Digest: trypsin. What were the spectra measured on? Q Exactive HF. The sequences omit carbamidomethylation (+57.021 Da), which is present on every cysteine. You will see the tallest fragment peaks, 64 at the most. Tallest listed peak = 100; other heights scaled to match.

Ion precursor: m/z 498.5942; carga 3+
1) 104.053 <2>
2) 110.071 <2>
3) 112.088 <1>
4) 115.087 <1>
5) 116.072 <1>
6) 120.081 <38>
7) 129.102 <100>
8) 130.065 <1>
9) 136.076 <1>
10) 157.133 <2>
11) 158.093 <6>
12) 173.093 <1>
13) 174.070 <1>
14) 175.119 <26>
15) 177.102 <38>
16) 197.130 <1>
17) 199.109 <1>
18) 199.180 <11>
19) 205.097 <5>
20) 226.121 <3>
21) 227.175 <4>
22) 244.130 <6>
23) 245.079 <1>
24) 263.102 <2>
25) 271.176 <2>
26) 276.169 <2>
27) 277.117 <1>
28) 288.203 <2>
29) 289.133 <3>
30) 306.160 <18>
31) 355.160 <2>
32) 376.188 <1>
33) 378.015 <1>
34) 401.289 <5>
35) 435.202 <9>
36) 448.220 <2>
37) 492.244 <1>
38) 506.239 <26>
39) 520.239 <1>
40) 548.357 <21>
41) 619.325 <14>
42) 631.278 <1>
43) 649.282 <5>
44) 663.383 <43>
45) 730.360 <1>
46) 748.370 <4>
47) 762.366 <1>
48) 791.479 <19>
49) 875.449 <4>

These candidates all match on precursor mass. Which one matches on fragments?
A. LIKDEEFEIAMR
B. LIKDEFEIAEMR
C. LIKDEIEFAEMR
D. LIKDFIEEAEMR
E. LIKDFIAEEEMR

Selected: B, LIKDEFEIAEMR. Number of matched b and y ions: 6 for A, 9 for B, 6 for C, 5 for D and 4 for E.

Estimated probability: 99%
Explained peaks:
immonium M 104.053
immonium R-17 112.088
immonium F 120.081
y1-17 158.093
y1 175.119
a2 199.180
b2 227.175
y2-17 289.133
y2 306.160
y3 435.202
y7^2 448.220
y4 506.239
int. KDEF 520.239
y5 619.325
y6-18 730.360
y6 748.370
b7 875.449
Apparently also in the isolation window: GFKDFLLR (2+), giving b2 205.097, y2 288.203, y3 401.289, y4 548.357, y5 663.383, y6 791.479